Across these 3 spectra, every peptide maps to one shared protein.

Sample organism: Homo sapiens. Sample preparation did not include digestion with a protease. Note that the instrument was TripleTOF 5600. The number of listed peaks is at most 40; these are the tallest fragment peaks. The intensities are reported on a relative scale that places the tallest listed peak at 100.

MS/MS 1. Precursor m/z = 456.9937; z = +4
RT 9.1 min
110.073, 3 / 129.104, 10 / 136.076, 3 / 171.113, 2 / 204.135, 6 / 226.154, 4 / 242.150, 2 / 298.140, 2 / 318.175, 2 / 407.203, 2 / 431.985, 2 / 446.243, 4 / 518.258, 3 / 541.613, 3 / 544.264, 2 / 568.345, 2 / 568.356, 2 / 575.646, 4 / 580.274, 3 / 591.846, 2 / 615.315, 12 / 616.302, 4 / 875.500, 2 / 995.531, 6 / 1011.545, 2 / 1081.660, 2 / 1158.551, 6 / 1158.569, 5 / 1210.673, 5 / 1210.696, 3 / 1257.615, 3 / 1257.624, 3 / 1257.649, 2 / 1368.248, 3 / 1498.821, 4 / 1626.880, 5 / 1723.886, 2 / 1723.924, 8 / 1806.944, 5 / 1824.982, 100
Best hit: TPKIQVYSRHPAENGK
P(correct): 0.99
Other possibilities: -
Labelled peaks: 110.073 [imm(H)] | 129.104 [y1-H2O+] | 136.076 [imm(Y)] | 171.113 [a2+] | 204.135 [y2+] | 298.140 [internal PAE] | 318.175 [y3+] | 407.203 [internal YSR] | 518.258 [y5+] | 544.264 [internal YSRH] | 568.345 [b5+] | 615.315 [y6+] | 1158.569 [y10+] | 1210.673 [b10+] | 1257.624 [y11+] | 1626.880 [y14+] | 1723.924 [y15+] | 1824.982 [p+]

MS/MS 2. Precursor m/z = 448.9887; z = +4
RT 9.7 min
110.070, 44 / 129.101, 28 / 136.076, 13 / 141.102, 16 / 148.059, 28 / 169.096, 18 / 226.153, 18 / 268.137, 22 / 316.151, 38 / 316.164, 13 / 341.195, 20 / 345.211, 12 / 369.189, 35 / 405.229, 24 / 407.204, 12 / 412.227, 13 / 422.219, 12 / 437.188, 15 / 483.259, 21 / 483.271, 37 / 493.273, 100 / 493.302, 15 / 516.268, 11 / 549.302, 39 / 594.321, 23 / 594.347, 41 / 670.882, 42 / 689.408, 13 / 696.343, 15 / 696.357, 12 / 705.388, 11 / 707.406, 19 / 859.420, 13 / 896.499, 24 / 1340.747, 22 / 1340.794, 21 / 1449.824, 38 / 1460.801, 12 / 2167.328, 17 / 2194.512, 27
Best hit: [Gln->pyro-Glu]-QRTPKIQVYSRHPAE
P(correct): 0.99
Other possibilities: -
Labelled peaks: 110.070 [imm(H)] | 136.076 [imm(Y)] | 141.102 [internal PA-CO] | 148.059 [y1+] | 169.096 [internal PA] | 226.153 [internal PK] | 268.137 [b2+] | 316.151 [y3+] | 341.195 [a3+] | 345.211 [b6-H2O++] | 369.189 [b3+] | 407.204 [internal YSR] | 493.273 [b12+++] | 549.302 [b9++] | 594.347 [b5+] | 670.882 [b11++] | 689.408 [b6-H2O+] | 696.343 [y6+] | 707.406 [b6+] | 859.420 [y7+] | 1340.747 [b11+] | 1460.801 [b12-NH3+]

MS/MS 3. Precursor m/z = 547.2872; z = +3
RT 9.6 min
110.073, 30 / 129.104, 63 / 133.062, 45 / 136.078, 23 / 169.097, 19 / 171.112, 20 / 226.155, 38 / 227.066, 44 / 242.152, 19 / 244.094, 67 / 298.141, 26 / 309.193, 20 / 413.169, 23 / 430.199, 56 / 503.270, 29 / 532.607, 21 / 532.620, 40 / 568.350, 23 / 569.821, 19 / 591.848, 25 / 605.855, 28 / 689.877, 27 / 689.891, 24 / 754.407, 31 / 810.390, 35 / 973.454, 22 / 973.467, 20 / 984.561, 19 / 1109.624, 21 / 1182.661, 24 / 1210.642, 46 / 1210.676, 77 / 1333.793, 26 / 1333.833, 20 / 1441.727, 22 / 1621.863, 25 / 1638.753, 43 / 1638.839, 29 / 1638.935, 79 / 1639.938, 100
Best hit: TPKIQVYSRHPAEN
P(correct): 0.99
Other possibilities: -
Labelled peaks: 110.073 [imm(H)] | 133.062 [y1+] | 136.078 [imm(Y)] | 169.097 [internal PA] | 171.112 [a2+] | 226.155 [internal PK] | 242.152 [internal IQ] | 244.094 [y2-H2O+] | 298.141 [internal PAE] | 309.193 [b3-H2O+] | 413.169 [y4-NH3+] | 430.199 [y4+] | 568.350 [b5+] | 689.877 [b12++] | 754.407 [b13++] | 810.390 [y7+] | 973.454 [y8+] | 1210.676 [b10+]

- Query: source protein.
  Beta-2-microglobulin (B2M, P61769).

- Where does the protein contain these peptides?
  QRTPKIQVYSRHPAE (22-36), TPKIQVYSRHPAEN (24-37), TPKIQVYSRHPAENGK (24-39).

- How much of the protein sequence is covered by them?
  18 of 119 residues, which is 15%.